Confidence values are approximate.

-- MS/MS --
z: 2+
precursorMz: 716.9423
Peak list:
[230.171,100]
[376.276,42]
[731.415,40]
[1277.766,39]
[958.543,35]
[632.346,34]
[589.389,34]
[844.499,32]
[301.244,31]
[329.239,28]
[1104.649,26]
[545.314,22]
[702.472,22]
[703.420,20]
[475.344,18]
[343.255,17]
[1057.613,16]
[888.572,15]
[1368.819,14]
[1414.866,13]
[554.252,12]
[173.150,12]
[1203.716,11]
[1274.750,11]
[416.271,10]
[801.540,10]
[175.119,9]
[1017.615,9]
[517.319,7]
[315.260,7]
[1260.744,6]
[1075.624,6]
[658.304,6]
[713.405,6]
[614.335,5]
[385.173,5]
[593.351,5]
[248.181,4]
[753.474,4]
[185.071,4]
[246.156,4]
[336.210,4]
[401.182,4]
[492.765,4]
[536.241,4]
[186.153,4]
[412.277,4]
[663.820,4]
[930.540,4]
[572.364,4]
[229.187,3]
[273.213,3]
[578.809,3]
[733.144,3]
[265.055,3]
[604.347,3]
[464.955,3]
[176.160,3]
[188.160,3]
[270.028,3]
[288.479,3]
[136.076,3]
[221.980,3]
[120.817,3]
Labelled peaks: 376.276 (y1) | 475.344 (y2) | 589.389 (y3) | 702.472 (y4) | 801.540 (y5) | 888.572 (y6) | 1017.615 (y7) | 1104.649 (y8) | 329.239 (b1) | 416.271 (b2) | 545.314 (b3) | 632.346 (b4) | 731.415 (b5) | 844.499 (b6) | 958.543 (b7) | 1057.613 (b8) | 572.364 (y3-NH3) | 614.335 (b4-H2O) | 713.405 (b5-H2O) | 301.244 (a1) | 517.319 (a3) | 604.347 (a4) | 703.420 (a5) | 230.171 (tag ion)
Matches:
1. [+229.1629]-VSESVINVK[+229.1629] | very strong, 99%
Precursor error: -0.2 ppm
Intensity explained: 69%
Bonds covered: 8 of 8
Observed mass: 1431.870 Da

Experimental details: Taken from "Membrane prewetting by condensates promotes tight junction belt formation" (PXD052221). The sample comes from Canis lupus familiaris. The sample: strain: MDCK-II. Protease used: trypsin. MS instrument: Orbitrap Fusion Lumos.